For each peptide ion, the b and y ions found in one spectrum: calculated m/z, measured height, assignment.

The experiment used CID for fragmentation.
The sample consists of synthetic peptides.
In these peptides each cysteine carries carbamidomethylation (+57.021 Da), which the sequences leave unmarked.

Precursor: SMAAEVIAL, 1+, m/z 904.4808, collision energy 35
• 290.117 ... 1 [b3]
• 316.223 ... 1 [y3]
• 361.154 ... 1 [b4]
• 415.292 ... 2 [y4]
• 490.197 ... 5 [b5]
• 544.334 ... 4 [y5]
• 589.265 ... 36 [b6]
• 615.371 ... 5 [y6]
• 686.408 ... 4 [y7]
• 702.349 ... 74 [b7]
• 773.386 ... 100 [b8]
• 817.449 ... 1 [y8]

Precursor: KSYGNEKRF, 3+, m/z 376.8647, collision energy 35
• 161.597 ... 1 [y2^2+]
• 166.086 ... 1 [y1]
• 216.134 ... 1 [b2]
• 225.645 ... 1 [y3^2+]
• 275.635 ... 1 [b5^2+]
• 290.166 ... 2 [y4^2+]
• 322.187 ... 14 [y2]
• 340.156 ... 1 [b6^2+]
• 347.188 ... 1 [y5^2+]
• 375.698 ... 1 [y6^2+]
• 404.203 ... 1 [b7^2+]
• 436.219 ... 1 [b4]
• 450.282 ... 4 [y3]
• 457.230 ... 16 [y7^2+]
• 500.746 ... 100 [y8^2+]
• 550.262 ... 1 [b5]
• 579.325 ... 1 [y4]
• 679.305 ... 1 [b6]
• 750.389 ... 2 [y6]

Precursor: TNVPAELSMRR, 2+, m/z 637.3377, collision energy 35
• 216.098 ... 33 [b2]
• 315.166 ... 10 [b3]
• 331.220 ... 8 [y2]
• 331.692 ... 8 [y5^2+]
• 396.213 ... 1 [y6^2+]
• 412.219 ... 2 [b4]
• 431.732 ... 1 [y7^2+]
• 462.261 ... 3 [y3]
• 480.258 ... 100 [y8^2+]
• 483.256 ... 1 [b5]
• 529.792 ... 28 [y9^2+]
• 549.293 ... 9 [y4]
• 550.282 ... 3 [b10^2+]
• 586.814 ... 8 [y10^2+]
• 612.299 ... 11 [b6]
• 662.377 ... 27 [y5]
• 725.383 ... 3 [b7]
• 791.419 ... 4 [y6]
• 812.415 ... 3 [b8]
• 862.456 ... 4 [y7]
• 943.455 ... 25 [b9]
• 959.509 ... 34 [y8]
• 1058.578 ... 3 [y9]
• 1099.556 ... 26 [b10]
• 1172.620 ... 1 [y10]

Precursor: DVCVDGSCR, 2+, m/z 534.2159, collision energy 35
• 175.119 ... 1 [y1]
• 215.103 ... 10 [b2]
• 240.105 ... 1 [y4^2+]
• 335.150 ... 5 [y2]
• 347.153 ... 1 [y6^2+]
• 375.133 ... 37 [b3]
• 422.182 ... 5 [y3]
• 427.168 ... 100 [y7^2+]
• 474.202 ... 27 [b4]
• 476.702 ... 2 [y8^2+]
• 479.203 ... 23 [y4]
• 589.229 ... 12 [b5]
• 594.230 ... 65 [y5]
• 646.250 ... 3 [b6]
• 693.298 ... 39 [y6]
• 733.282 ... 3 [b7]
• 853.329 ... 40 [y7]
• 893.313 ... 1 [b8]

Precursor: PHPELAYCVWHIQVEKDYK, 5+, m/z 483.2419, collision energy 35
• 147.113 ... 1 [y1]
• 185.104 ... 2 [y4^3+]
• 213.105 ... 1 [y3^2+]
• 228.118 ... 1 [y5^3+]
• 231.111 ... 6 [b4^2+]
• 235.119 ... 35 [b2]
• 261.141 ... 1 [y6^3+]
• 277.153 ... 1 [y4^2+]
• 287.653 ... 16 [b5^2+]
• 310.176 ... 100 [y2]
• 323.171 ... 27 [b6^2+]
• 332.172 ... 2 [b3]
• 341.522 ... 1 [y8^3+]
• 387.208 ... 2 [y9^3+]
• 391.208 ... 6 [y6^2+]
• 404.703 ... 9 [b7^2+]
• 425.203 ... 1 [y3]
• 449.235 ... 6 [y10^3+]
• 455.237 ... 3 [y7^2+]
• 461.214 ... 68 [b4]
• 464.217 ... 2 [b11^3+]
• 501.912 ... 1 [b12^3+]
• 511.779 ... 5 [y8^2+]
• 534.253 ... 4 [b9^2+]
• 544.598 ... 1 [b13^3+]
• 553.298 ... 3 [y4]
• 574.298 ... 43 [b5]
• 577.621 ... 3 [b14^3+]
• 580.309 ... 7 [y9^2+]
• 627.292 ... 4 [b10^2+]
• 645.336 ... 32 [b6]
• 651.329 ... 8 [y15^3+]
• 663.333 ... 1 [b16^3+]
• 673.349 ... 22 [y10^2+]
• 682.341 ... 2 [y5]
• 695.822 ... 1 [b11^2+]
• 701.675 ... 1 [b17^3+]
• 722.883 ... 12 [y11^2+]
• 726.694 ... 1 [y17^3+]
• 752.364 ... 1 [b12^2+]
• 772.381 ... 1 [y18^3+]
• 781.409 ... 2 [y6]
• 802.898 ... 27 [y12^2+]
• 808.399 ... 4 [b7]
• 816.393 ... 2 [b13^2+]
• 865.927 ... 1 [b14^2+]
• 884.430 ... 5 [y13^2+]
• 909.468 ... 1 [y7]
• 919.948 ... 1 [y14^2+]
• 930.448 ... 1 [b15^2+]
• 968.429 ... 1 [b8]
• 976.490 ... 1 [y15^2+]
• 994.496 ... 1 [b16^2+]
• 1022.552 ... 1 [y8]
• 1067.498 ... 1 [b9]
• 1159.611 ... 1 [y9]
• 1345.690 ... 1 [y10]

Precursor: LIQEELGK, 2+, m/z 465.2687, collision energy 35
• 147.113 ... 1 [y1]
• 204.134 ... 3 [y2]
• 223.634 ... 1 [y4^2+]
• 227.175 ... 23 [b2]
• 288.155 ... 1 [y5^2+]
• 317.218 ... 2 [y3]
• 352.185 ... 11 [y6^2+]
• 355.234 ... 6 [b3]
• 408.727 ... 3 [y7^2+]
• 446.261 ... 3 [y4]
• 484.277 ... 1 [b4]
• 575.304 ... 15 [y5]
• 613.319 ... 2 [b5]
• 703.362 ... 100 [y6]
• 726.403 ... 3 [b6]
• 783.425 ... 1 [b7]
• 816.446 ... 3 [y7]

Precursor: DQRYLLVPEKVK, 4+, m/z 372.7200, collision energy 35
• 125.430 ... 1 [y3^3+]
• 147.113 ... 34 [y1]
• 168.444 ... 1 [y4^3+]
• 200.601 ... 7 [b3^2+]
• 200.795 ... 7 [y5^3+]
• 233.818 ... 2 [y6^3+]
• 244.093 ... 20 [b2]
• 246.181 ... 4 [y2]
• 252.163 ... 1 [y4^2+]
• 271.513 ... 7 [y7^3+]
• 282.132 ... 11 [b4^2+]
• 300.689 ... 67 [y5^2+]
• 309.208 ... 12 [y8^3+]
• 338.674 ... 22 [b5^2+]
• 350.224 ... 52 [y6^2+]
• 374.276 ... 1 [y3]
• 395.216 ... 6 [b6^2+]
• 400.194 ... 13 [b3]
• 406.766 ... 100 [y7^2+]
• 415.596 ... 76 [y10^3+]
• 458.282 ... 11 [y11^3+]
• 463.308 ... 44 [y8^2+]
• 493.277 ... 8 [b8^2+]
• 503.319 ... 9 [y4]
• 544.839 ... 12 [y9^2+]
• 563.257 ... 14 [b4]
• 600.372 ... 83 [y5]
• 671.380 ... 1 [b11^2+]
• 676.341 ... 3 [b5]
• 699.440 ... 4 [y6]
• 789.425 ... 2 [b6]
• 812.524 ... 1 [y7]
• 888.494 ... 1 [b7]

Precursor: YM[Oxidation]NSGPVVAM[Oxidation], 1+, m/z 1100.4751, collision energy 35
• 311.106 ... 1 [b2]
• 336.159 ... 3 [y3]
• 425.149 ... 6 [b3]
• 435.227 ... 1 [y4]
• 512.181 ... 4 [b4]
• 532.280 ... 43 [y5]
• 569.202 ... 4 [b5]
• 589.301 ... 38 [y6]
• 666.255 ... 12 [b6]
• 676.333 ... 24 [y7]
• 765.324 ... 44 [b7]
• 790.376 ... 47 [y8]
• 864.392 ... 100 [b8]
• 935.429 ... 84 [b9]
• 937.412 ... 3 [y9]

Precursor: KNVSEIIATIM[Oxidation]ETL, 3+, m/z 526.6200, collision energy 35
• 215.126 ... 1 [b4^2+]
• 233.150 ... 1 [y2]
• 243.145 ... 4 [b2]
• 336.190 ... 9 [b6^2+]
• 342.214 ... 4 [b3]
• 362.192 ... 1 [y3]
• 428.250 ... 3 [b8^2+]
• 429.246 ... 4 [b4]
• 509.228 ... 29 [y4]
• 535.316 ... 1 [b10^2+]
• 558.288 ... 1 [b5]
• 622.312 ... 1 [y5]
• 671.372 ... 27 [b6]
• 673.355 ... 3 [b12^2+]
• 723.879 ... 100 [b13^2+]
• 784.456 ... 20 [b7]
• 794.396 ... 3 [y7]
• 855.493 ... 1 [b8]
• 907.480 ... 12 [y8]
• 956.541 ... 1 [b9]
• 1345.703 ... 1 [b12]

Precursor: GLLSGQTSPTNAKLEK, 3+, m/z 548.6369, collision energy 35
• 171.113 ... 4 [b2]
• 195.123 ... 1 [y3^2+]
• 259.171 ... 1 [y4^2+]
• 276.155 ... 1 [y2]
• 284.197 ... 10 [b3]
• 294.689 ... 1 [y5^2+]
• 351.711 ... 1 [y6^2+]
• 371.229 ... 9 [b4]
• 389.239 ... 1 [y3]
• 402.235 ... 18 [y7^2+]
• 428.250 ... 2 [b5]
• 450.761 ... 7 [y8^2+]
• 494.277 ... 8 [y9^2+]
• 517.334 ... 3 [y4]
• 544.801 ... 1 [y10^2+]
• 556.309 ... 1 [b6]
• 588.372 ... 1 [y5]
• 608.830 ... 7 [y11^2+]
• 628.336 ... 4 [b13^2+]
• 637.341 ... 64 [y12^2+]
• 657.357 ... 1 [b7]
• 680.857 ... 66 [y13^2+]
• 684.878 ... 2 [b14^2+]
• 702.414 ... 1 [y6]
• 737.399 ... 100 [y14^2+]
• 744.389 ... 1 [b8]
• 749.399 ... 2 [b15^2+]
• 803.462 ... 1 [y7]
• 900.515 ... 2 [y8]
• 942.489 ... 1 [b10]
• 987.547 ... 1 [y9]
• 1088.595 ... 1 [y10]
• 1127.569 ... 1 [b12]
• 1216.653 ... 1 [y11]

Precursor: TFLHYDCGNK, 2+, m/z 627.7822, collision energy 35
• 249.123 ... 21 [b2]
• 261.156 ... 2 [y2]
• 297.121 ... 2 [y5^2+]
• 318.177 ... 3 [y3]
• 331.668 ... 1 [b5^2+]
• 362.207 ... 4 [b3]
• 378.653 ... 1 [y6^2+]
• 389.182 ... 1 [b6^2+]
• 447.182 ... 69 [y7^2+]
• 469.197 ... 1 [b7^2+]
• 478.208 ... 52 [y4]
• 499.266 ... 24 [b4]
• 503.724 ... 65 [y8^2+]
• 554.729 ... 1 [b9^2+]
• 577.258 ... 16 [y9^2+]
• 593.235 ... 31 [y5]
• 662.330 ... 14 [b5]
• 756.298 ... 100 [y6]
• 777.357 ... 40 [b6]
• 893.357 ... 81 [y7]
• 937.387 ... 6 [b7]
• 994.409 ... 5 [b8]
• 1006.441 ... 33 [y8]
• 1108.452 ... 10 [b9]
• 1153.510 ... 1 [y9]

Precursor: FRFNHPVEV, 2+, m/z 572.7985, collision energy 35
• 247.129 ... 3 [y2]
• 283.148 ... 1 [b4^2+]
• 304.177 ... 1 [b2]
• 346.197 ... 1 [y3]
• 351.677 ... 8 [b5^2+]
• 400.204 ... 9 [b6^2+]
• 421.214 ... 1 [y7^2+]
• 443.250 ... 28 [y4]
• 449.738 ... 57 [b7^2+]
• 451.245 ... 1 [b3]
• 499.264 ... 1 [y8^2+]
• 514.259 ... 100 [b8^2+]
• 565.288 ... 3 [b4]
• 580.309 ... 1 [y5]
• 694.352 ... 1 [y6]
• 702.347 ... 63 [b5]
• 799.400 ... 1 [b6]
• 841.420 ... 1 [y7]
• 898.468 ... 8 [b7]
• 997.521 ... 1 [y8]
• 1027.511 ... 1 [b8]

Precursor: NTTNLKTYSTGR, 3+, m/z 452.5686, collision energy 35
• 175.119 ... 1 [y1]
• 210.614 ... 1 [y4^2+]
• 216.098 ... 18 [b2]
• 232.140 ... 2 [y2]
• 292.145 ... 2 [y5^2+]
• 317.146 ... 1 [b3]
• 333.188 ... 8 [y3]
• 336.687 ... 1 [b6^2+]
• 342.669 ... 9 [y6^2+]
• 387.211 ... 2 [b7^2+]
• 406.717 ... 5 [y7^2+]
• 420.220 ... 24 [y4]
• 463.259 ... 5 [y8^2+]
• 468.743 ... 3 [b8^2+]
• 512.259 ... 1 [b9^2+]
• 520.280 ... 19 [y9^2+]
• 544.273 ... 3 [b5]
• 562.783 ... 4 [b10^2+]
• 570.804 ... 100 [y10^2+]
• 583.283 ... 5 [y5]
• 591.293 ... 1 [b11^2+]
• 621.328 ... 15 [y11^2+]
• 672.367 ... 2 [b6]
• 684.331 ... 4 [y6]
• 773.415 ... 1 [b7]
• 812.426 ... 1 [y7]
• 936.479 ... 1 [b8]
• 1023.511 ... 1 [b9]